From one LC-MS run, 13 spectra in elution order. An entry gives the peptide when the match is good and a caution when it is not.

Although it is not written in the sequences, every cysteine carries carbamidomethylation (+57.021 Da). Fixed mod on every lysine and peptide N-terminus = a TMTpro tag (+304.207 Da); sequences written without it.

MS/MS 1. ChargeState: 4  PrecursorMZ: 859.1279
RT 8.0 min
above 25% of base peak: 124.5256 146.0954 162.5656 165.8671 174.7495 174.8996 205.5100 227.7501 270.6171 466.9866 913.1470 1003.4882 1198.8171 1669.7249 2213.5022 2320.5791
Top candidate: unknown

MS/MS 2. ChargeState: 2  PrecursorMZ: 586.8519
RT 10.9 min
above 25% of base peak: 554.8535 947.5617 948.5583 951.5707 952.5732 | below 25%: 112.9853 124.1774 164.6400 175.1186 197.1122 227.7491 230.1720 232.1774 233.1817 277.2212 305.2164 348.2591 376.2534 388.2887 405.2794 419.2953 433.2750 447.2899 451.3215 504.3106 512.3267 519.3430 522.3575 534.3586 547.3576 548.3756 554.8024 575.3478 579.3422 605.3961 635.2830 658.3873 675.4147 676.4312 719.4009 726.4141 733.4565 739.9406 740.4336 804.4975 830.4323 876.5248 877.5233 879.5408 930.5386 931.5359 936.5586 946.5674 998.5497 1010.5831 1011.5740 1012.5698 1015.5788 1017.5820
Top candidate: not identified

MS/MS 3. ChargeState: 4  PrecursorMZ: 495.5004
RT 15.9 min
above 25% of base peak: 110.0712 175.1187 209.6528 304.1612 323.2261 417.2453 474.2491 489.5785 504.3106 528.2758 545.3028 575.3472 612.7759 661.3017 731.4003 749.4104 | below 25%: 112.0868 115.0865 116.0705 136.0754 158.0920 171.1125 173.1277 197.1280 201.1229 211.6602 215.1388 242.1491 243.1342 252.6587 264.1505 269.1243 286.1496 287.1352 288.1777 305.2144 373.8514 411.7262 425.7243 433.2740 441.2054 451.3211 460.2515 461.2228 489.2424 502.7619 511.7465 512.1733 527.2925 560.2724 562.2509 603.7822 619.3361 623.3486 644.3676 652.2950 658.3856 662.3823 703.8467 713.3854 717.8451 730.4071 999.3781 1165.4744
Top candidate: unidentified

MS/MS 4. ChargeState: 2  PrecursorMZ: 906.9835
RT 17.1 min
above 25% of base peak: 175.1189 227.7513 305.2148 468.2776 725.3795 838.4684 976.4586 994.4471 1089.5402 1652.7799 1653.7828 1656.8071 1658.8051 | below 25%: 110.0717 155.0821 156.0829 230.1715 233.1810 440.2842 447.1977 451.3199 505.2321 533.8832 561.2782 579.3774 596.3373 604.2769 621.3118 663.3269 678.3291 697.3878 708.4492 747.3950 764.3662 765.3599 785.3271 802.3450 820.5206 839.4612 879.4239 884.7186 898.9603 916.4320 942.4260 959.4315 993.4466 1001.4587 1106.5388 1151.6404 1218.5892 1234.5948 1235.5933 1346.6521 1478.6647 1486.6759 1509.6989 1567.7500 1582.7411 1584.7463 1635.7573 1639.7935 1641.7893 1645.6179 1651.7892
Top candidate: GGEDTNDLQQK (highly likely)
Error: +0.8 ppm
Bond coverage: 7 of 10
From protein: Protein Wiz (WIZ, O95785)
Position in protein: 1550-1560
Order taken from the database: G1-D4
Peak labels: tag ion = 305.21, y1 = 451.32, y5 2+ = 468.28, y2 = 579.38, b4 = 663.33, b5 = 764.37, y4 = 820.52, b7 = 993.45, b8 = 1106.54, b9 = 1234.59, b9 M+1 = 1235.59

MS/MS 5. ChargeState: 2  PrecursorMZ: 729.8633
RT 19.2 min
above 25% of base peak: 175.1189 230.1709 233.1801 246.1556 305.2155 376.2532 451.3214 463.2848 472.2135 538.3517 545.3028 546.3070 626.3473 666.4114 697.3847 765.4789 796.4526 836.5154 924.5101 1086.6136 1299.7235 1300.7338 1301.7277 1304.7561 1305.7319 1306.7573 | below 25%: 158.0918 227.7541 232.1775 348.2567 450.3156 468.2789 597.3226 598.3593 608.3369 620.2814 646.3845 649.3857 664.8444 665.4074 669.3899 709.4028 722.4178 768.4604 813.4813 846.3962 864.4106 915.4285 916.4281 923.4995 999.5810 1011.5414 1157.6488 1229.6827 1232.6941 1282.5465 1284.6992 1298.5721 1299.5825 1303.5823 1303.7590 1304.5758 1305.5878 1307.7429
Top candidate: unidentified

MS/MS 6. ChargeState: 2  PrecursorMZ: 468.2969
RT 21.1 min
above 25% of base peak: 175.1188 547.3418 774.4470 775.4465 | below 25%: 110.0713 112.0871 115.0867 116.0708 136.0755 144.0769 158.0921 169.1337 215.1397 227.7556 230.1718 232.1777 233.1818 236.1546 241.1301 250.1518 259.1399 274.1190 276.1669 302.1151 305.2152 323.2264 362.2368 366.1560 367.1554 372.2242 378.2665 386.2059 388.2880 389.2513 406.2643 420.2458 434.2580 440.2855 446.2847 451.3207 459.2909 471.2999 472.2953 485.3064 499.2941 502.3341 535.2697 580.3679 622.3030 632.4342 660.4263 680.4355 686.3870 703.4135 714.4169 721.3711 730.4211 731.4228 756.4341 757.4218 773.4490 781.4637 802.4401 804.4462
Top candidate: none found

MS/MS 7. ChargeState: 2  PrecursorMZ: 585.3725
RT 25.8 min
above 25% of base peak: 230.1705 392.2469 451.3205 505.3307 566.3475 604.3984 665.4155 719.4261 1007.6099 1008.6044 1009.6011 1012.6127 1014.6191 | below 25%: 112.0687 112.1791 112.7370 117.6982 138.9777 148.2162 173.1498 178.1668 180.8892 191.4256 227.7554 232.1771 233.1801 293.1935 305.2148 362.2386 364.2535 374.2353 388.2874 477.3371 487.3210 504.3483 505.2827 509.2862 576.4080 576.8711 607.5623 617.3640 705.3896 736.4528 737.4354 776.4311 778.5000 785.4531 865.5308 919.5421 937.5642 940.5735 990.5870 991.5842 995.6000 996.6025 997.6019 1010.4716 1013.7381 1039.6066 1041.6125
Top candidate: unidentified

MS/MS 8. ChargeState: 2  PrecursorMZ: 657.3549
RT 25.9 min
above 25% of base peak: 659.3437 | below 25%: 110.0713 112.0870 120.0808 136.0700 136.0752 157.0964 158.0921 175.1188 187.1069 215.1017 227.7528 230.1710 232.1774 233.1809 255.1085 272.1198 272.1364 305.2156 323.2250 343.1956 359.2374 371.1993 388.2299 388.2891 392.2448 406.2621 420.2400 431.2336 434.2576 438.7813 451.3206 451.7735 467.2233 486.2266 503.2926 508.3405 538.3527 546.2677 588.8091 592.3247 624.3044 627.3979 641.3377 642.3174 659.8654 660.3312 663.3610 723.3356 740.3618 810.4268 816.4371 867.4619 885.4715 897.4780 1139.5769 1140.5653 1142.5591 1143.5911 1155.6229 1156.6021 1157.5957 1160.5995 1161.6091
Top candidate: unknown

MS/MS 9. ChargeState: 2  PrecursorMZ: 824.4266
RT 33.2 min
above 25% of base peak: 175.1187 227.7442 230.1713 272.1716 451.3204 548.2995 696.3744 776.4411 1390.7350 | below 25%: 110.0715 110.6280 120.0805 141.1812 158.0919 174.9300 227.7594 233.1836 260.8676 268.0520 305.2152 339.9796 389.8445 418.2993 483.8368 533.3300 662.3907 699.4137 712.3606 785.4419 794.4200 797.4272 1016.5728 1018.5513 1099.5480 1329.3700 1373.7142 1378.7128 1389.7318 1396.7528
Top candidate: unidentified

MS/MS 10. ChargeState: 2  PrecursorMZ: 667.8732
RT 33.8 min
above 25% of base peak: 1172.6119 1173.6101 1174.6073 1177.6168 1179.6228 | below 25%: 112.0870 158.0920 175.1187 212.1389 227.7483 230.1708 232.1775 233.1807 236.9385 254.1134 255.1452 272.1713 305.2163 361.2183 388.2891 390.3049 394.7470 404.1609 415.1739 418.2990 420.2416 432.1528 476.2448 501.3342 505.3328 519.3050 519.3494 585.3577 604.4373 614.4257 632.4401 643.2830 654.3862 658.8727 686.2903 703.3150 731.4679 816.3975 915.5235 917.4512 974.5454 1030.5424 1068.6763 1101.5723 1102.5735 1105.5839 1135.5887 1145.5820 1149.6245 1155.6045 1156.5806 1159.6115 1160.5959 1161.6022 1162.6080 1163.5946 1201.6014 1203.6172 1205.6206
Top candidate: LTIPSSCPR (more likely than not)
Peak labels: imm R-NH3 = 112.09, y1-NH3 = 158.09, y1 = 175.12, y2-NH3 = 255.15, y2 = 272.17, tag ion = 305.22, a1 = 390.30, y3-NH3 = 415.17, b1 = 418.30, int(PSSC) = 432.15, b2-H2O = 501.33, b2 = 519.35, a3 = 604.44, b3-H2O = 614.43, b3 = 632.44, precursor-H2O 2+ = 658.87, y6-NH3 = 686.29, y6 = 703.32, y7 = 816.40, y8 = 917.45

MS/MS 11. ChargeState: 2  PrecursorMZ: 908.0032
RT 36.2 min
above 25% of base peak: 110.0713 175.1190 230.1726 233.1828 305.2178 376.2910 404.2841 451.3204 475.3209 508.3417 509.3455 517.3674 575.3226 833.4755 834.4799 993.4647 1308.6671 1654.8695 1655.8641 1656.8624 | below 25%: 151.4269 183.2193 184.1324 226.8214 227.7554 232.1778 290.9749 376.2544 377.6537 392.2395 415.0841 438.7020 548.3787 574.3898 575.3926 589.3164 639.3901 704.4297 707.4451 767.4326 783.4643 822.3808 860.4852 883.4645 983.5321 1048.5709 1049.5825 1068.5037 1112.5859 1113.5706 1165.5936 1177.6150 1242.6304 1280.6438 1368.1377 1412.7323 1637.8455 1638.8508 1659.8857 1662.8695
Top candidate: no confident match

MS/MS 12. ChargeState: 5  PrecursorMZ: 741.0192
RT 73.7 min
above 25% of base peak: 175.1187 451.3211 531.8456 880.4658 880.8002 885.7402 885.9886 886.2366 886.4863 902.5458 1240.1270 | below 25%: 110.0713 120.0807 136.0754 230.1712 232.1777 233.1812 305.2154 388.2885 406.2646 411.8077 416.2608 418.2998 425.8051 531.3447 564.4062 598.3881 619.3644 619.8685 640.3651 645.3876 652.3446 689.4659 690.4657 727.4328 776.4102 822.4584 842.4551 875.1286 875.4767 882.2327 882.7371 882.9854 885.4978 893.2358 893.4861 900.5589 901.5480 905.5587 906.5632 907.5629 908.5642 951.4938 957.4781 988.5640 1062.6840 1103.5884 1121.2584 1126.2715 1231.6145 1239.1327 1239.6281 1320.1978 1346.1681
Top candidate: unidentified

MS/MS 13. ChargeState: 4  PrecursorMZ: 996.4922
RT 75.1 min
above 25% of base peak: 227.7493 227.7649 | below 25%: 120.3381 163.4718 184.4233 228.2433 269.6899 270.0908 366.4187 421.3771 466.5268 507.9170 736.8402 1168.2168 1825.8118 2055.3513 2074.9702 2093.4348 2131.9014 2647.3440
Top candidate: unassigned

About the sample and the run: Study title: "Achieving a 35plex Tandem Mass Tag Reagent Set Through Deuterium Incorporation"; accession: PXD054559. Origin (species): Homo sapiens. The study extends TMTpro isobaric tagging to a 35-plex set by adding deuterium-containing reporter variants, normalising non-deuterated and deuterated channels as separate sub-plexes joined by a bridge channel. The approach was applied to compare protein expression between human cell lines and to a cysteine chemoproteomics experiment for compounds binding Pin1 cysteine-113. Sample details: material: cells. Digestion was done with trypsin. How were the ions fragmented? By HCD.